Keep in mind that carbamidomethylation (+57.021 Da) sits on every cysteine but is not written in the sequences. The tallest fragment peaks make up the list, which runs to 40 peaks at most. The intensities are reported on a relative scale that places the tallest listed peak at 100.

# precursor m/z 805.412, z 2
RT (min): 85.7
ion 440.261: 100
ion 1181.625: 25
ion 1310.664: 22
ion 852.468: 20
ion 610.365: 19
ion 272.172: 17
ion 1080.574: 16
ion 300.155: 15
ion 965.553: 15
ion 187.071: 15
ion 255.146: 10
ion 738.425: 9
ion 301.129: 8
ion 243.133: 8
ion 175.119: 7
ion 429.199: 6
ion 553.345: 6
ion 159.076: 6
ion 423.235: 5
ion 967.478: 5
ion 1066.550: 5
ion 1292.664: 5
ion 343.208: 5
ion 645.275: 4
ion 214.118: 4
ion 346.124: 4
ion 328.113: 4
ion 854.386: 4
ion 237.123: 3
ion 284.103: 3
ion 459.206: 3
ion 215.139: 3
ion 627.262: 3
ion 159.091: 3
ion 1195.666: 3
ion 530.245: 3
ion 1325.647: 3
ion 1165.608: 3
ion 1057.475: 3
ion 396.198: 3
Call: DAIETDLNQGIPAPR
Estimated confidence: near certain
Mods: none; Elemental formula: C68H112N20O25; Theoretical neutral mass: 1608.8107 Da; Share of listed intensity explained: 89%; Cleavages seen: 13 of 14; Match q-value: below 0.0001; From protein: Methyltransferase domain-containing protein (SPO3754, Q5LM09); Protein positions: 129-143; Neutral mass: 1608.809 Da; Stretches of unproven order: D1-A2
Identified fragments:
440.261 → y4
1181.625 → y11
1310.664 → y12
852.468 → y8
610.365 → y6
272.172 → y2
1080.574 → y10
300.155 → b3
965.553 → y9
187.071 → b2
255.146 → y2-NH3
738.425 → y7
243.133 → IE internal
175.119 → y1
429.199 → b4
553.345 → y5
159.076 → a2
423.235 → y4-NH3
1292.664 → y12-H2O
343.208 → y3
645.275 → b6
346.124 → ETD internal
328.113 → ETD-H2O internal
854.386 → b8-H2O
459.206 → IETD internal
215.139 → IE-CO internal
627.262 → b6-H2O
530.245 → b5
1057.475 → b10

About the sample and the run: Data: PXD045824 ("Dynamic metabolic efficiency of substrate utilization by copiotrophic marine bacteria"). The study's record names Alteromonas macleodii and Ruegeria pomeroyi DSS-3. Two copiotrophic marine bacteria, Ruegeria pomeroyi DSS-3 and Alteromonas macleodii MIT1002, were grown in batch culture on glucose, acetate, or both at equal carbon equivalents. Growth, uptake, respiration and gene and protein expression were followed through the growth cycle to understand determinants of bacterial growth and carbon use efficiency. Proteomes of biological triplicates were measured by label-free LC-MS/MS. Sample details: strain: DSS-3; material: cells; medium: acetate. The peptides come from proteins digested with trypsin. Measurements were performed with Orbitrap Fusion as the instrument.